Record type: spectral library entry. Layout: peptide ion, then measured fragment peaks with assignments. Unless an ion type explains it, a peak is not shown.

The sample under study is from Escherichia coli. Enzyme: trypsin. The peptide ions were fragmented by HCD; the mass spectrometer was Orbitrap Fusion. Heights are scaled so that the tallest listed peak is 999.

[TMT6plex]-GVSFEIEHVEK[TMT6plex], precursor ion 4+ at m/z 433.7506
picco 110.071: 303 "Imm-H";
picco 120.081: 999 "Imm-F";
picco 209.139: 165 "HV-CO internal";
picco 237.134: 111 "HV internal";
picco 249.098: 206 "EH-H2O internal";
picco 249.123: 65 "FE-CO internal";
picco 259.203: 82 "a1";
picco 267.108: 201 "EH internal";
picco 277.118: 71 "FE internal";
picco 287.198: 491 "b1";
picco 348.166: 58 "EHV-H2O internal";
picco 358.271: 456 "a2";
picco 366.177: 60 "EHV internal";
picco 371.229: 484 "y4²⁺";
picco 376.281: 473 "y1";
picco 380.192: 116 "IEH internal";
picco 386.266: 582 "b2";
picco 426.745: 133 "y5-H2O²⁺";
picco 435.750: 86 "y5²⁺";
picco 445.303: 206 "a3";
picco 455.287: 395 "b3-H2O";
picco 473.298: 796 "b3";
picco 487.313: 95 "y2-H2O";
picco 492.292: 98 "y6²⁺";
picco 505.324: 943 "y2";
picco 509.235: 38 "EIEH internal";
picco 547.808: 137 "y7-H2O²⁺";
picco 556.813: 77 "y7²⁺";
picco 586.381: 55 "y3-H2O";
picco 592.371: 129 "a4";
picco 602.355: 42 "b4-H2O";
picco 604.392: 716 "y3";
picco 620.366: 145 "b4";
picco 741.450: 141 "y4";
picco 749.407: 40 "b5";
picco 870.493: 55 "y5"
Probability correct: 99%

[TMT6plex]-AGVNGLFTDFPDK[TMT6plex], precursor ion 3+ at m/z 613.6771
picco 120.081: 585 "Imm-F";
picco 185.092: 16 "PD-CO internal";
picco 189.087: 13 "TD-CO internal";
picco 213.087: 16 "PD internal";
picco 217.082: 44 "TD internal";
picco 221.128: 24 "FT-CO internal";
picco 231.113: 85 "FT-H2O internal";
picco 249.123: 40 "FT internal";
picco 273.219: 14 "a1";
picco 294.684: 379 "y3²⁺";
picco 301.214: 44 "b1";
picco 346.140: 90 "FTD-H2O internal";
picco 358.235: 71 "b2";
picco 364.150: 55 "FTD internal";
picco 368.219: 40 "y4²⁺";
picco 376.282: 505 "y1";
picco 429.309: 56 "a3";
picco 457.304: 166 "b3";
picco 491.309: 313 "y2";
picco 543.352: 16 "a4";
picco 570.350: 18 "y3-H2O";
picco 571.347: 146 "b4";
picco 588.362: 999 "y3";
picco 600.373: 44 "a5";
picco 610.357: 16 "b5-H2O";
picco 628.368: 800 "b5";
picco 713.457: 282 "a6";
picco 724.426: 49 "b6-NH3";
picco 735.430: 182 "y4";
picco 741.452: 700 "b6";
picco 850.457: 89 "y5";
picco 860.525: 39 "a7";
picco 888.520: 112 "b7";
picco 933.494: 15 "y6-H2O";
picco 951.504: 62 "y6";
picco 989.568: 21 "b8";
picco 1086.584: 22 "b9-H2O";
picco 1087.571: 22 "b9-NH3";
picco 1098.572: 24 "y7";
picco 1104.594: 284 "b9";
picco 1223.669: 15 "a10";
picco 1251.663: 16 "b10"
Probability correct: 99%

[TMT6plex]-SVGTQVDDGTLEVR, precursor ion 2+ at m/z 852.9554
picco 158.092: 154 "y1-NH3";
picco 175.119: 600 "y1";
picco 215.139: 46 "TL internal";
picco 243.133: 50 "LE internal";
picco 257.160: 115 "y2-NH3";
picco 274.103: 57 "DGT internal";
picco 274.187: 799 "y2";
picco 289.213: 205 "a1";
picco 317.208: 635 "b1";
picco 386.203: 51 "y3-NH3";
picco 388.282: 251 "a2";
picco 398.267: 46 "b2-H2O";
picco 416.276: 264 "b2";
picco 473.298: 208 "b3";
picco 574.345: 190 "b4";
picco 656.371: 52 "y6-H2O";
picco 674.382: 999 "y6";
picco 702.403: 304 "b5";
picco 789.408: 408 "y7";
picco 801.472: 159 "b6";
picco 844.449: 325 "precursor-NH3²⁺";
picco 904.432: 67 "y8";
picco 916.497: 224 "b7";
picco 917.500: 230 "b7 13C";
picco 1003.502: 55 "y9";
picco 1031.524: 283 "b8";
picco 1032.526: 336 "b8 13C";
picco 1088.545: 65 "b9";
picco 1172.582: 105 "b10-NH3";
picco 1189.590: 70 "b10";
picco 1232.617: 53 "y11";
picco 1233.611: 77 "y11 13C";
picco 1289.630: 108 "y12"
Probability correct: 99%

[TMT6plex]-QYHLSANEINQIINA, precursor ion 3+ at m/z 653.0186
picco 110.071: 22 "Imm-H";
picco 186.087: 19 "y2-H2O";
picco 187.071: 81 "y2-NH3";
picco 204.097: 95 "y2";
picco 226.082: 27 "NE-H2O internal";
picco 228.134: 55 "IN internal";
picco 243.108: 52 "NQ internal";
picco 244.092: 26 "NE internal";
picco 329.681: 43 "b3²⁺";
picco 339.166: 18 "NEI-H2O internal";
picco 356.192: 24 "INQ internal";
picco 357.177: 20 "NEI internal";
picco 358.234: 28 "b1";
picco 386.224: 44 "b4²⁺";
picco 420.734: 54 "b5-H2O²⁺";
picco 429.739: 117 "b5²⁺";
picco 456.252: 78 "b6-H2O²⁺";
picco 465.258: 69 "b6²⁺";
picco 521.297: 53 "b2";
picco 522.279: 282 "b7²⁺";
picco 577.794: 42 "b8-H2O²⁺";
picco 586.801: 999 "b8²⁺";
picco 630.361: 25 "a3";
picco 634.338: 24 "b9-H2O²⁺";
picco 643.342: 240 "b9²⁺";
picco 658.356: 88 "b3";
picco 691.358: 38 "b10-H2O²⁺";
picco 691.852: 56 "b10-NH3²⁺";
picco 700.364: 228 "b10²⁺";
picco 755.880: 74 "b11-NH3²⁺";
picco 764.393: 203 "b11²⁺";
picco 771.440: 78 "b4";
picco 812.425: 21 "b12-NH3²⁺";
picco 858.470: 33 "b5";
picco 929.510: 27 "b6";
picco 1043.551: 32 "b7";
picco 1144.600: 19 "a8";
picco 1172.594: 42 "b8";
picco 1399.719: 28 "b10"
Probability correct: 99%